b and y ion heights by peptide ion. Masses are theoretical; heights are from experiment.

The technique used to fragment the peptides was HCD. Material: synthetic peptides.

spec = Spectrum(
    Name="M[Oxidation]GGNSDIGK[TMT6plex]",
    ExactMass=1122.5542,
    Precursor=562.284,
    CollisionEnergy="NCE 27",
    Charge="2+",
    productMz=[205.0641,262.0856,376.1285,376.2757,433.2972,463.1606,546.3813,578.1875,661.4082,691.2715,748.4402,862.4832,919.5046],
    rel_int=[17,7,19,18,100,8,33,13,24,9,26,15,6],
    ann=["b2","b3","b4","y1","y2","b5","y3","b6","y4","b7","y5","y6","y7"]
)

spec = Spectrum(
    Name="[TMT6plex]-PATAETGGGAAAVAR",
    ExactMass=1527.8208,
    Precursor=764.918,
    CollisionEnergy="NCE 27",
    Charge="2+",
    productMz=[175.1190,246.1561,345.2245,398.2601,416.2616,499.3078,570.3448,615.3573,672.3787,699.3875,729.4002],
    rel_int=[100,13,7,75,12,72,43,5,15,78,36],
    ann=["y1","y2","y3","b2","y4","b3","b4","y7","y8","b5","y9"]
)

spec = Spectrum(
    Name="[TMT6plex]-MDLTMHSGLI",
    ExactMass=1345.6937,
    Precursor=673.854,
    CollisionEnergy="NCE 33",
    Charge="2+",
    productMz=[132.1019,245.1860,361.2107,389.2395,476.2376,479.7380,523.2540,526.2984,551.7648,589.3217,608.3068,657.3389,690.3694,758.3865,821.4099,958.4688],
    rel_int=[1,3,3,1,13,55,56,10,100,7,51,2,36,1,78,11],
    ann=["y1","y2","b1","y4","b2","b6^2","b7^2","y5","b8^2","b3","b9^2","y6","b4","y7","b5","b6"]
)

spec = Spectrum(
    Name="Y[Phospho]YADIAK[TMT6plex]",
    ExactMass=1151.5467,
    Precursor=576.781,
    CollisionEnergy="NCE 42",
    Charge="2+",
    productMz=[376.2757,407.1003,447.3128,478.1374,560.3969,675.4238,746.4610],
    rel_int=[76,22,100,5,34,29,23],
    ann=["y1","b2","y2","b3","y3","y4","y5"]
)

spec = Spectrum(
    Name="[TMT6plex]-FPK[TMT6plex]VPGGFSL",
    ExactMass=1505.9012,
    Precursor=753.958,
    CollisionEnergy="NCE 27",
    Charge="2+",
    productMz=[219.1339,377.2386,474.2914,514.3389,542.8496,565.8422,571.3604,577.2980,644.8945,676.3665,688.4105,831.5493,930.6177,1033.6244,1130.6771,1141.7134],
    rel_int=[4,100,1,4,13,14,17,52,60,6,66,5,29,1,54,2],
    ann=["y2","b1","b2","b5^2","b6^2","y9^2","b7^2","y6","b8^2","y7","b9^2","b3","b4","y8","y9","b7"]
)

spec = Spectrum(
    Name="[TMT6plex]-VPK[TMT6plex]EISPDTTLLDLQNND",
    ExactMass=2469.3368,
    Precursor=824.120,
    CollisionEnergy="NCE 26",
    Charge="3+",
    productMz=[248.0877,329.2386,362.1306,490.1892,513.3416,556.8576,662.8975,713.4213,718.3002,763.9451,820.4872,877.0292,934.5427,991.0847,1055.1140,1112.1355],
    rel_int=[8,7,13,8,6,10,9,7,2,26,59,51,100,41,32,7],
    ann=["y2","b1","y3","y4","b5^2","b6^2","b8^2","b9^2","y6","b10^2","b11^2","b12^2","b13^2","b14^2","b15^2","b16^2"]
)

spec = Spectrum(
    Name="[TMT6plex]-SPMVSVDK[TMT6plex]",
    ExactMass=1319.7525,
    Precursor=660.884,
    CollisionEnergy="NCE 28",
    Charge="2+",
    productMz=[317.2022,376.2757,491.3027,502.7860,545.2955,590.3711,644.3639,677.4031,731.3959,776.4716,830.4644,907.5120,945.4913,1004.5648],
    rel_int=[100,78,16,12,11,9,19,32,6,9,4,2,32,49],
    ann=["b1","y1","y2","y7^2","b3","y3","b4","y4","b5","y5","b6","y6","b7","y7"]
)

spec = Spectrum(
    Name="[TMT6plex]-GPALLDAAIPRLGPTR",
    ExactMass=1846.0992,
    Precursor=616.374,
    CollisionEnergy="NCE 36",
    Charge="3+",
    productMz=[175.1190,287.1917,373.2194,384.2444,398.7419,430.2408,455.2816,490.8036,526.3222,543.3250,568.3656,583.8356,640.3777,652.8980,681.4497,696.9197,732.4383,737.9508,780.9647,796.4766,837.0010,867.5137,909.5629,938.5508,1051.6349,1166.6641,1279.7480],
    rel_int=[18,9,1,1,17,4,14,2,100,6,29,3,6,3,6,2,1,2,12,57,12,10,1,23,7,2,1],
    ann=["y1","b1","y3","b2","y7^2","y4","b3","y9^2","y10^2","y5","b4","y11^2","y12^2","b11^2","b5","y13^2","y14^2","b13^2","y15^2","y7","b15^2","b7","y8","b8","y10","y11","y12"]
)

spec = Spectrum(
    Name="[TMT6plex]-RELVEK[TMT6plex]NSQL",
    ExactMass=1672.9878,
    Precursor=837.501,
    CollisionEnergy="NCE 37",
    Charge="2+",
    productMz=[386.2713,515.3139,607.3871,628.3979,664.4086,707.9246,727.4664,771.9539,818.4933,856.5090,947.5359,1046.6044,1159.6884,1288.7310],
    rel_int=[57,31,32,17,50,40,12,100,41,50,18,14,13,30],
    ann=["b1","b2","b6^2","b3","b7^2","b8^2","b4","b9^2","y5","b5","y6","y7","y8","y9"]
)

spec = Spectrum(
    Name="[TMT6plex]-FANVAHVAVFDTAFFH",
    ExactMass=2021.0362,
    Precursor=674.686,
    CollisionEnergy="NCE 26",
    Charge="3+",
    productMz=[156.0768,303.1452,435.2452,450.2136,484.7794,520.2980,562.3187,569.8322,622.2984,643.3664,645.8170,661.3871,681.3355,700.8798,732.4242,737.3253,751.4037,786.9222,860.4564,869.4831,884.3937,933.9907,983.4622,1054.4993,1153.5676,1290.6266],
    rel_int=[34,16,100,7,57,55,5,35,9,6,12,8,2,17,37,6,8,20,17,4,16,9,11,28,10,2],
    ann=["y1","y2","b6^2","y3","b7^2","b8^2","b3","b9^2","y5","b10^2","y11^2","b4","y12^2","b11^2","b5","y6","b12^2","b13^2","b14^2","b6","y7","b15^2","y8","y9","y10","y11"]
)

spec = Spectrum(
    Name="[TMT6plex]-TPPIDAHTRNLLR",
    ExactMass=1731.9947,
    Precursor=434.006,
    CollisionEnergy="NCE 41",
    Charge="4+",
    productMz=[175.1190,201.1472,288.2030,303.8508,331.2179,386.7430,401.2871,428.2707,455.2725,490.7910,515.3300,548.3045,604.8466,653.3729],
    rel_int=[18,9,2,2,100,5,1,3,3,14,2,9,2,1],
    ann=["y1","y3^2","y2","y7^3","b1","y6^2","y3","b2","y7^2","y8^2","y4","y9^2","y10^2","y11^2"]
)

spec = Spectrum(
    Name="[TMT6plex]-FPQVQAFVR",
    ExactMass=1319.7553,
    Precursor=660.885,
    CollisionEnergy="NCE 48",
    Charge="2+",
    productMz=[175.1190,274.1874,377.2386,421.2558,474.2914,492.2929,602.3500,620.3515,701.4184,719.4199,829.4769,847.4785,900.5141,944.5312,1146.6509],
    rel_int=[100,14,95,10,9,13,76,8,21,9,12,5,4,23,1],
    ann=["y1","y2","b1","y3","b2","y4","b3","y5","b4","y6","b5","y7","b6","y8","b8"]
)

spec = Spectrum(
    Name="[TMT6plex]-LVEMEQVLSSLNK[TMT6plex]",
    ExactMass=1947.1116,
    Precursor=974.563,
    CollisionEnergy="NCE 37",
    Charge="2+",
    productMz=[343.2543,376.2757,442.3227,490.3187,571.3653,603.4027,690.4348,702.4058,777.4668,803.4396,831.4484,890.5508,959.5070,989.6193,1058.5753,1117.6779,1171.6594,1246.7205,1258.6914,1345.7235,1377.7609,1458.8075,1506.8035,1572.8505,1605.8719],
    rel_int=[100,49,62,49,88,25,37,36,61,14,54,54,76,23,53,16,28,13,10,3,13,1,13,4,11],
    ann=["b1","y1","b2","y2","b3","y3","y4","b4","y5","y12^2","b5","y6","b6","y7","b7","y8","b8","y9","b9","b10","y10","b11","y11","b12","y12"]
)